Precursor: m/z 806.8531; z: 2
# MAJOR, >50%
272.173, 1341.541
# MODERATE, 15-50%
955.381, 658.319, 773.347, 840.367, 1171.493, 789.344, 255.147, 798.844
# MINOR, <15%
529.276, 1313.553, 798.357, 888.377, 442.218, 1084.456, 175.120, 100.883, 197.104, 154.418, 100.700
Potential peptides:
1. GRGGNPGEDDEAGEPR, 90%
PTMs: none | Formula: C62H97N23O28 | Monoisotopic mass: 1611.6873 Da | Matched intensity: 72% | Backbone bonds with an ion: 7 of 15 | Organism: Acididesulfobacillus acetoxydans | Measured neutral mass: 1611.692 Da | Residues whose order the peaks leave open: G1-N5, P6-E8, A12-E14
Peak identities:
272.173  y2
1341.541  b14
658.319  y6
773.347  y7
840.367  b9
1171.493  y11
255.147  y2-NH3
529.276  y5
888.377  y8
442.218  b5
175.120  y1
197.104  b2-NH3

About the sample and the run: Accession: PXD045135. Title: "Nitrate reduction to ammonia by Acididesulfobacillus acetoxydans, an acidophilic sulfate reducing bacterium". The sample material stems from Acididesulfobacillus acetoxydans. The sample: strain: DSM 29876; material: cells; medium: anoxic basal medium with glycerol and yeast extract; time: mid-exponential phase; treatment: sulfate as electron acceptor (20 mM sulfate). Digestion enzyme: trypsin. Fragment spectra were generated by HCD and measured on Orbitrap Exploris 480.